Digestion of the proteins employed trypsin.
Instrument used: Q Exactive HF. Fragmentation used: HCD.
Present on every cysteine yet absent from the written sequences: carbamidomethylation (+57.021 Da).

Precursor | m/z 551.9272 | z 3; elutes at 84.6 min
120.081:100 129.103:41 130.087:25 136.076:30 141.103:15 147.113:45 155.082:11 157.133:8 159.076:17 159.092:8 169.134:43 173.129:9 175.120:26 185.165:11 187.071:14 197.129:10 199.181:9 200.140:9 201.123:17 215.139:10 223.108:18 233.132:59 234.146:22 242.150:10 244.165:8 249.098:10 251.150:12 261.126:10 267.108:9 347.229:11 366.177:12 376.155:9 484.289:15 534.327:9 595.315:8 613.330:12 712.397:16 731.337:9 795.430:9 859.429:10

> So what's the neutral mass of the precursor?
In daltons, 1652.760, from (m/z − 1.00728) × 3.

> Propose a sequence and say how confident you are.
M[Oxidation]IDASNFM[Oxidation]VEHLSK, probability 0.99

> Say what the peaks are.
  120.081 immonium F
  129.103 y1-H2O
  130.087 y1-NH3
  147.113 y1
  159.076 internal AS
  173.129 internal LS-CO
  187.071 internal DA
  197.129 b2-CH4SO
  201.123 internal LS
  233.132 a2
  234.146 y2
  249.098 internal EH-H2O
  251.150 internal HL
  261.126 b2
  267.108 internal EH
  347.229 y3
  366.177 internal VEH
  376.155 b3
  484.289 y4
  595.315 y5-H2O
  613.330 y5
  712.397 y6
  731.337 b7-CH4SO
  859.429 y7

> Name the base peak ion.
m/z: 120.081 | Ion: immonium F | Description: the immonium ion of phenylalanine

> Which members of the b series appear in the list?
b2 and b3.